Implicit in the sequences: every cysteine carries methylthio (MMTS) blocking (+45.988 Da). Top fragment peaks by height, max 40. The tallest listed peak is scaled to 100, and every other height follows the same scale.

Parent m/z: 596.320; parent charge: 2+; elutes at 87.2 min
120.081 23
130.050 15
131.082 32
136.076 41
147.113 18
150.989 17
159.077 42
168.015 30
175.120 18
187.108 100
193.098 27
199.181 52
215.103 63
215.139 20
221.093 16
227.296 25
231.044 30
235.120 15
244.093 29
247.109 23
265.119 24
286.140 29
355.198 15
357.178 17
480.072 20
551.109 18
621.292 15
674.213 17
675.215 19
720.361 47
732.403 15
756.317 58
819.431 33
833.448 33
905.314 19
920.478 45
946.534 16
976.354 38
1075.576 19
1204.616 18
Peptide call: SALTVVDDMIK (prob. 0.99)
Molecular formula: C51H90N12O18S
Matched intensity: 21%
Order not fixed by the main ion series: S1-A2, D7-I10
Identified fragments: y1+ at 147.11 | y5+ at 621.29 | y6+ at 720.36 | y7+ at 819.43 | y8+ at 920.48 | b2+ at 159.08 | b4-H2O+ at 355.20 | a2+ at 131.08

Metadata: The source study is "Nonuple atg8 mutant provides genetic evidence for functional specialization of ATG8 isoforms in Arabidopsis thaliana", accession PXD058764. The sample originates from Arabidopsis thaliana. The sample: strain: Col-0; material: seedlings, 7-day-old; extract: streptavidin pull-down of biotinylated proteins, on-bead trypsin digest. Protease used: trypsin. These are HCD spectra acquired on Orbitrap Exploris 480.